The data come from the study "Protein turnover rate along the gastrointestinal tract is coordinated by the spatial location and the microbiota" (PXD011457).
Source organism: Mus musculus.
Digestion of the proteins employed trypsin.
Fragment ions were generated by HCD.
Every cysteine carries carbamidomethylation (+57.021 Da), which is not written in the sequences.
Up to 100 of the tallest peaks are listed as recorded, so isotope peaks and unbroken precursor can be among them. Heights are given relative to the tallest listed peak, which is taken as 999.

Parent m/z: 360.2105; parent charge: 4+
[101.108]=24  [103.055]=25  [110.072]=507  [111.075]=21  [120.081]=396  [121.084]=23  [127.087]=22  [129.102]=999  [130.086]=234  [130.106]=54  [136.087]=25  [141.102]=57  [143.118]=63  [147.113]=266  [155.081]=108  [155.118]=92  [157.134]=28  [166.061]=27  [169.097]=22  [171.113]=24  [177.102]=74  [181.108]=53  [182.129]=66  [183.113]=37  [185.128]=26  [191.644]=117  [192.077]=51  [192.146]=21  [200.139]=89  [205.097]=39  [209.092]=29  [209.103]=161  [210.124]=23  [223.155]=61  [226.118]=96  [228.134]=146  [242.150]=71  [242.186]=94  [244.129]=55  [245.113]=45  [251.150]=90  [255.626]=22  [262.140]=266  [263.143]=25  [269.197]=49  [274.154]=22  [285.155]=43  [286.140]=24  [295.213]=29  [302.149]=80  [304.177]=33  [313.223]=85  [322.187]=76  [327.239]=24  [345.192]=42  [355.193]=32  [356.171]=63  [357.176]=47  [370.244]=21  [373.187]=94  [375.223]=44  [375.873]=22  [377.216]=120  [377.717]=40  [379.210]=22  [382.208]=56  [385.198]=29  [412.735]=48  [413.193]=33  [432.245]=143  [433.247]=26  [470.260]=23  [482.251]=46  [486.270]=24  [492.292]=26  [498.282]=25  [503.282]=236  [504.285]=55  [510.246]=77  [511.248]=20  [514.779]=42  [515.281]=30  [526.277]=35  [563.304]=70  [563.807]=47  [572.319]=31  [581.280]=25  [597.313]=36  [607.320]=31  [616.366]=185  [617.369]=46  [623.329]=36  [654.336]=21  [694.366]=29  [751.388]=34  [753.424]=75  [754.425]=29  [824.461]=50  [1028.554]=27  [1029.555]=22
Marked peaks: 147.113 is y(1)+ +K, 262.140 is y(2)+ +D, 375.223 is y(3)+ +L, 432.245 is y(4)+ +G, 503.282 is y(5)+ +A, 616.366 is y(6)+ +L, 753.424 is y(7)+ +H, 377.216 is y(7)++, 824.461 is y(8)+ +A, 412.735 is y(8)++, 486.270 is y(9)++ +F, 1028.554 is y(10)+ +G, 514.779 is y(10)++, 563.304 is y(11)++ +P, 375.873 is y(11)+++, 242.186 is b(2)+ +IK, 313.223 is b(3)+ +A, 129.102 is y(1)-H2O+, 130.086 is y(1)-NH3+, 244.129 is y(2)-H2O+, 245.113 is y(2)-NH3+, 295.213 is b(3)-H2O+, 127.087 is int. PG-CO, 141.102 is int. AP-CO, 143.118 is int. GL-CO, 155.081 is int. PG, 157.134 is int. LA-CO, 169.097 is int. AP, 171.113 is int. GL, 177.102 is int. GF-CO, 181.108 is int. AH-CO, 185.128 is int. LA, 200.139 is int. KA, 205.097 is int. GF, 209.103 is int. AH, 223.155 is int. HL-CO, 226.118 is int. APG, 242.150 is int. LAG, 251.150 is int. HL, 286.140 is int. GLD, 302.149 is int. PGF, 322.187 is int. AHL, 356.171 is int. FAH, 357.176 is int. AGLD, 373.187 is int. APGF, 379.210 is int. HLAG, 413.193 is int. GFAH, 510.246 is int. PGFAH, 623.329 is int. PGFAHL, 101.108 is imm. K, 110.072 is imm. H, 120.081 is imm. F, 111.075 is imm. H iso1, 121.084 is imm. F iso1, 130.106 is y(1)-H2O+ iso1, 263.143 is y(2)+ iso1, 377.717 is y(7)++ iso1, 433.247 is y(4)+ iso1, 504.285 is y(5)+ iso1, 511.248 is int. PGFAH iso1, 515.281 is y(10)++ iso1, 563.807 is y(11)++ iso1, 617.369 is y(6)+ iso1, 754.425 is y(7)+ iso1, 1029.555 is y(10)+ iso1
Putative peptide: IKAPGFAHLAGLDK (confident)
Modified residues: none; Chemical formula: C67H108N18O17; Calculated mass: 1436.8140 Da; Share of listed intensity explained: 82%; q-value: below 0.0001; Residues whose order the peaks leave open: I1-K2